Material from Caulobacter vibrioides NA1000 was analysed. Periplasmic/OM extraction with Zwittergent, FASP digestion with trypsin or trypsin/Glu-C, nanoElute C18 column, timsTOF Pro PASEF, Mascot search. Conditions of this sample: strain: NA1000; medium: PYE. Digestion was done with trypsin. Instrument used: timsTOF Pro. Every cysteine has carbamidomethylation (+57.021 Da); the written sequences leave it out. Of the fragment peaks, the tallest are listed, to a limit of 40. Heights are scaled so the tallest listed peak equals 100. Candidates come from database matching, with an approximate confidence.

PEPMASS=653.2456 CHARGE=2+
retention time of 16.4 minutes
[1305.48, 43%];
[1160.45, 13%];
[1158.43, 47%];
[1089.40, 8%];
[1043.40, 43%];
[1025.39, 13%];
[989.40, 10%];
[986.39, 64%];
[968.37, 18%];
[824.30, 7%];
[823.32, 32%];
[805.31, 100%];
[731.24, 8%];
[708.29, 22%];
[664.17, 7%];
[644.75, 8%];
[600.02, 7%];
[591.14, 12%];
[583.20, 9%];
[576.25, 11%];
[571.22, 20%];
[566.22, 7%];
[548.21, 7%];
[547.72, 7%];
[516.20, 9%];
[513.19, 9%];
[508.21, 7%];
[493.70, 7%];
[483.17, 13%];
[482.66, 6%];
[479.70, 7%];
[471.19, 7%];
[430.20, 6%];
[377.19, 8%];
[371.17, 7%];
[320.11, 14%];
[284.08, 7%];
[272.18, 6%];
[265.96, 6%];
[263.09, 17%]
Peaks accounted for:
263.09: y2 +DE
320.11: y3 +G
483.17: y4 +Y
1089.40: y9
430.20: b4
708.29: b6 +YD
823.32: b7 +D
986.39: b8 +Y
493.70: b8++
1043.40: b9 +G
1158.43: b10 +D
576.25: b5-NH3
805.31: b7-H2O
968.37: b8-H2O
1025.39: b9-H2O
513.19: b9-H2O++
1305.48: precursor
Sequences that fit: {"ESGRYDDYGDE": "very strong, 99%"}
Formula: C53H72N14O25; Share of listed intensity explained: 71%; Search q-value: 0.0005; Protein match: Proline--tRNA ligase (proS, B8GWT1); Taxon: Caulobacter vibrioides; Precursor neutral mass: 1304.477 Da; Peptide ends: one end was not made by the enzyme; Order taken from the database: E1-S2, G3-R4, Y5-D6